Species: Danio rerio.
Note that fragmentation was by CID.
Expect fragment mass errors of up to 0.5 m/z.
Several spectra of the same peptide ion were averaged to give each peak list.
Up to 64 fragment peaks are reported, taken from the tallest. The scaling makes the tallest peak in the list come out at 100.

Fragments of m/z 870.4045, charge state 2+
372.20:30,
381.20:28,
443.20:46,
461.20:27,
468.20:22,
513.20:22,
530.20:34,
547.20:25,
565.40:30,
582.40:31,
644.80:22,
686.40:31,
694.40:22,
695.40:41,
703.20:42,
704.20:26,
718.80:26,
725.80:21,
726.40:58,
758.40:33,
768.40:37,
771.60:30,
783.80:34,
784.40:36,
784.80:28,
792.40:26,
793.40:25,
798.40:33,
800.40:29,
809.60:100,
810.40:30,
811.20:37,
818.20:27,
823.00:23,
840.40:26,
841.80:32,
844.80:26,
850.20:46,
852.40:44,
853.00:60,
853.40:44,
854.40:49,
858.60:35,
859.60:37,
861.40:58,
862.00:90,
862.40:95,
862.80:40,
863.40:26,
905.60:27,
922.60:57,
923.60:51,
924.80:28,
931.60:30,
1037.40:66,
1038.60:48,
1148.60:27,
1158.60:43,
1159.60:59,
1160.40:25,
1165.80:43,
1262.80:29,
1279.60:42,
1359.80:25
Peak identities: y_3 +PHK 381.20, y_4 +S 468.20, y_5 +N 582.40, y_6 +L 695.40, y_7 +N 809.60, y_8 +I 922.60, y_9 +D 1037.40, y_10 +Q 1165.80, y_11 +N 1279.60, y_13^2+ +TA 726.40, b_4 461.20, b_6 +NQ 703.20, b_7 +D 818.20, b_8 +I 931.60, b_10 +NL 1158.60, b_12 +NS 1359.80, y_5-NH3 565.40, y_7-NH3 792.40, y_8-NH3 905.60, y_10-NH3 1148.60, b_3-H2O 372.20, b_4-H2O 443.20, b_7-H2O 800.40, a_5 547.20, parent-H2O^2+ 861.40, y_7 13C 810.40, y_9 13C 1038.60
Candidate peptides:
* (+42.01)-MDTANQDINLNSPHK	99%
Calculated mass: 1738.7944 Da